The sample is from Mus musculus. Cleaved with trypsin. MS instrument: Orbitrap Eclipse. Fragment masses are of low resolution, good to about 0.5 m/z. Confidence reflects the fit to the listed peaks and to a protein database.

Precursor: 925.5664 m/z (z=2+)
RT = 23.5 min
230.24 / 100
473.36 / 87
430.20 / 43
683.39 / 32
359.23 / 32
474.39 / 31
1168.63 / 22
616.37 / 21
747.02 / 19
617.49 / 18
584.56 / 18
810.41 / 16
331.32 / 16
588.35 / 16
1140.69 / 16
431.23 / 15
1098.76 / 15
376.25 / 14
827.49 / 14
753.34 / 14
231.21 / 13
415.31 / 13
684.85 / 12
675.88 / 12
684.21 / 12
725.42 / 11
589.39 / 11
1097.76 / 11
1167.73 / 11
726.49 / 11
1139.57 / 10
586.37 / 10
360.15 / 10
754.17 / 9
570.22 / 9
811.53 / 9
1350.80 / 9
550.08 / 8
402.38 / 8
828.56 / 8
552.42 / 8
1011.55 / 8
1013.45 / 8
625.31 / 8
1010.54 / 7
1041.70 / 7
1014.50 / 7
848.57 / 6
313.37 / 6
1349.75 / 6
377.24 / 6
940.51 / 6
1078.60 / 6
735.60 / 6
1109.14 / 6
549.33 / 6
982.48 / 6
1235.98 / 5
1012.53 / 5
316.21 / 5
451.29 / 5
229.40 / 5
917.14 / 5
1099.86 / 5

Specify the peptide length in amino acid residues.
The peptide is 10 residues long.

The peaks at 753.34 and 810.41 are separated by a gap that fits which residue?
Taking the difference yields 57.07, in agreement with glycine (G), residue mass 57.02.

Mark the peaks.
y1: 376.25
y2: 473.36
y3: 586.37
y4: 683.39
y6: 1097.76
y6^2+: 549.33
b1: 359.23
b2: 430.20
b3: 616.37
b4: 753.34
b5: 810.41
b6: 1167.73
b6^2+: 584.56
a1: 331.32
a2: 402.38
a3: 588.35
a4: 725.42
a8: 1349.75
b1 isotope: 360.15
b2 isotope: 431.23
y2 isotope: 474.39
y4 isotope: 684.21
b5 isotope: 811.53

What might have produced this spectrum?
1. (tmt)-EAWHGK(tmt)PLPK(tmt)	firm, 99%

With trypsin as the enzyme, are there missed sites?
Missed cleavages: none.

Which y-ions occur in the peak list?
y1, y2, y3, y4 and y6.

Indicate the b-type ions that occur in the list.
b1, b2, b3, b4, b5 and b6.